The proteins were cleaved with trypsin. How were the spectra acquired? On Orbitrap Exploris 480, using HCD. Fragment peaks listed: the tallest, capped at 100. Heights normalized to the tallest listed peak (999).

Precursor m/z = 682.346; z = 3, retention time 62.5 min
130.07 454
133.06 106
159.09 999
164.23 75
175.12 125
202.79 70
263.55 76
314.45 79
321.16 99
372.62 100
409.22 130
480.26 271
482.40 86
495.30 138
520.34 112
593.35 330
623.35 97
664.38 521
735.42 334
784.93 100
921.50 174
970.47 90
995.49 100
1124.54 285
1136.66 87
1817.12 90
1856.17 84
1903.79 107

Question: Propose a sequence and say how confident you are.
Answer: IPQGVQWGEEWAALAAYR
Match probability: 99%
Close rivals: none

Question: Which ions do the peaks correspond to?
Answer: imm. W = 159.09; y6 = 664.38; y7 = 735.42; y5 = 593.35; b10 = 1124.54; y4 = 480.26; y8 = 921.50; b5 = 495.30; y3 = 409.22; y1 = 175.12; b9 = 995.49; y2-NH3 = 321.16; b6 = 623.35

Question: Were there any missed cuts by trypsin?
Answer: None present.

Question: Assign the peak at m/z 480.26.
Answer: The peak at m/z 480.26 is y4: the last 4 residues (AAYR), charge 1+.